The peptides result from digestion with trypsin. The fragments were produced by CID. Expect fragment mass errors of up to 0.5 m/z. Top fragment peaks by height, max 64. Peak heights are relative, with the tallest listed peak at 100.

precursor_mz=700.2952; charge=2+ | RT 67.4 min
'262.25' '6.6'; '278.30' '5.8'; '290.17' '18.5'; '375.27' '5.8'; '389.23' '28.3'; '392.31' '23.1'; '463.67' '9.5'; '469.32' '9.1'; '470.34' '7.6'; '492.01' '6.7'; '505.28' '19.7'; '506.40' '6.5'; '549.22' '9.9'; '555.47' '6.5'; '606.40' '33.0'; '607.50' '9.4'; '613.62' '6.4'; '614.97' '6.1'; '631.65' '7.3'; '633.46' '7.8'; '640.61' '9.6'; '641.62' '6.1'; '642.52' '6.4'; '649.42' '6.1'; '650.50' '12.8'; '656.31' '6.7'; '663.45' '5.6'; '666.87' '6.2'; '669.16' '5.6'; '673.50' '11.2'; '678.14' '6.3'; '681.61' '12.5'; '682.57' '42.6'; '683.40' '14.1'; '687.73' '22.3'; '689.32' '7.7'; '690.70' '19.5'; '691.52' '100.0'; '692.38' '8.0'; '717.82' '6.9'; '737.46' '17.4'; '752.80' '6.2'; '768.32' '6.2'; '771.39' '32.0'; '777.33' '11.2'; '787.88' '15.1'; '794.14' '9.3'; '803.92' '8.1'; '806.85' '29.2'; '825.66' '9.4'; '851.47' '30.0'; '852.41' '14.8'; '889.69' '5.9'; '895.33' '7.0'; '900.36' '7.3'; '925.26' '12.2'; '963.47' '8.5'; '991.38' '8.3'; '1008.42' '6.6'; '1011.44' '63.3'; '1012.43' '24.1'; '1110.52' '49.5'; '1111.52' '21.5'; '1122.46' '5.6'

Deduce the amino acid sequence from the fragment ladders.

The precursor appears at m/z 700.2952 with charge 2+; its neutral mass is 1398.576 Da.

Stepping through the y ions from the C-terminus, beginning from water plus a proton (19.018):
y2 278.30: +259.28 = a gap that fits C(+57.02) + V, or K/Q + M (order open)
y3 392.31: +114.01 = N
y4 505.28: +112.97 = L/I
y5 606.40: +101.12 = T
y6 737.46: +131.06 = M
y7 851.47: +114.01 = N
y8 1011.44: +159.97 = C(+57.02)
y9 1110.52: +99.08 = V
The gap from the last y ion to the whole peptide (MH+) is 289.06, which corresponds to a gap that fits C(+57.02) + E (order open)

For the b series, read from the N-terminus and start from a proton (1.007):
b2 290.17: +289.16 = a gap that fits C(+57.02) + E (order open)
b3 389.23: +99.06 = V
b4 549.22: +159.99 = C(+57.02)
b 895.33: +346.11 = a gap that fits C(+57.02) + W (order open)
b 1008.42: +113.09 = L/I
b 1122.46: +114.04 = N
MH+ less water exceeds the last b ion by 259.11, corresponding to a gap that fits C(+57.02) + V, or K/Q + M (order open)

Reading, N- to C-terminus: [289.16]VC[Carbamidomethyl]NMTLN[259.28] (unresolved stretches are given as masses). L stands for leucine or isoleucine, which have the same mass.

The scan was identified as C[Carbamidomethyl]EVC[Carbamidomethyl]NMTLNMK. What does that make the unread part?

289.16 Da is C[Carbamidomethyl]E, whose residues add up to 289.073.
259.28 Da is MK, whose residues add up to 259.135.
Total: 1398.576 Da calculated, 1398.576 Da from the precursor.

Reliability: 99%
Matched peaks:
y2 +MK: 278.30
y3 +N: 392.31
y4 +L: 505.28
y5 +T: 606.40
y6 +M: 737.46
y7 +N: 851.47
y8 +C[Carbamidomethyl]: 1011.44
y9 +V: 1110.52
b2 +C[Carbamidomethyl]E: 290.17
b3 +V: 389.23
b4 +C[Carbamidomethyl]: 549.22
b7 +NMT: 895.33
b8 +L: 1008.42
b9 +N: 1122.46
y3-17: 375.27
b6-17: 777.33
b8-17: 991.38
a2: 262.25
precursor-18^2: 691.52
y5 13C: 607.50
y7 13C: 852.41
y8 13C: 1012.43
y9 13C: 1111.52